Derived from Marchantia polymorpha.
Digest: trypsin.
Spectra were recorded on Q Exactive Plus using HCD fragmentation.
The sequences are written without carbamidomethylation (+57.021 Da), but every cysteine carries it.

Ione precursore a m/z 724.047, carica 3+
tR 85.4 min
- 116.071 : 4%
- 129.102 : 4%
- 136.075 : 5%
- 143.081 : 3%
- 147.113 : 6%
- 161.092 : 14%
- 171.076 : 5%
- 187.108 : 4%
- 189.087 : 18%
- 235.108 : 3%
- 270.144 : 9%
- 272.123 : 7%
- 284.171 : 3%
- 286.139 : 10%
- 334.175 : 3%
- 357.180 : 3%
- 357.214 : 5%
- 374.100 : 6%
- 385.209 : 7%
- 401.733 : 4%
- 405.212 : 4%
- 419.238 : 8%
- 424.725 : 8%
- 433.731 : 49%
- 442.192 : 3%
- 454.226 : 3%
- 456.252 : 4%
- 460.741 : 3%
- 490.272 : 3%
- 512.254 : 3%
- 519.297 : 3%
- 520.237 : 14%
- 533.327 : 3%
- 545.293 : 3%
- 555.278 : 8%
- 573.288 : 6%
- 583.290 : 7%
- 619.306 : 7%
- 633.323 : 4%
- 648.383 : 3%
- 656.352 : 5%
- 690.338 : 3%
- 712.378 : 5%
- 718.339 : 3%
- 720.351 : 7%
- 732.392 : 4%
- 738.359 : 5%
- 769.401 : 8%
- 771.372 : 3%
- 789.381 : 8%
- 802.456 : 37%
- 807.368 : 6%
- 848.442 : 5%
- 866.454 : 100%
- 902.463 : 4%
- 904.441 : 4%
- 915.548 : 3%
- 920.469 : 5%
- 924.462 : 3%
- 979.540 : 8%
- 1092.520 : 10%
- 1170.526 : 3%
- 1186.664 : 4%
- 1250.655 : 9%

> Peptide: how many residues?
21 amino acid residues.

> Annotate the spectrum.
{"147.113": "y1", "284.171": "y2", "712.378": "y6", "769.401": "y7", "385.209": "y7++", "866.454": "y8", "433.731": "y8++", "979.540": "y9", "490.272": "y9++", "1250.655": "y12", "189.087": "b2", "573.288": "b6", "920.469": "b9", "1092.520": "b11", "129.102": "y1-H2O", "648.383": "y6-CH4SO", "802.456": "y8-CH4SO", "401.733": "y8-CH4SO++", "1186.664": "y12-CH4SO", "171.076": "b2-H2O", "270.144": "b3-H2O", "442.192": "b5-H2O", "555.278": "b6-H2O", "718.339": "b7-H2O", "789.381": "b8-H2O", "902.463": "b9-H2O", "161.092": "a2", "545.293": "a6", "187.108": "internal-SV", "235.108": "internal-YA", "272.123": "internal-VDG", "286.139": "internal-DGI", "334.175": "internal-GIY", "405.212": "internal-GIYA", "512.254": "internal-PGPM[Oxidation]L", "583.290": "internal-PGPM[Oxidation]LA", "136.075": "imm(Y)"}

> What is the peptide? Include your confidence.
TSVDGIYAIGDVIPGPM[Oxidation]LAHK
Confidence: very strong, 99%

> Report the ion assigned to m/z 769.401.
The peak at m/z 769.401 is the ion y7, which here means the last 7 residues (GPMLAHK), charge 1+.

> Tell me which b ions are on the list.
b2, b6, b9 and b11.

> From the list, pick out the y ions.
y1, y2, y6, y7, y8, y9 and y12.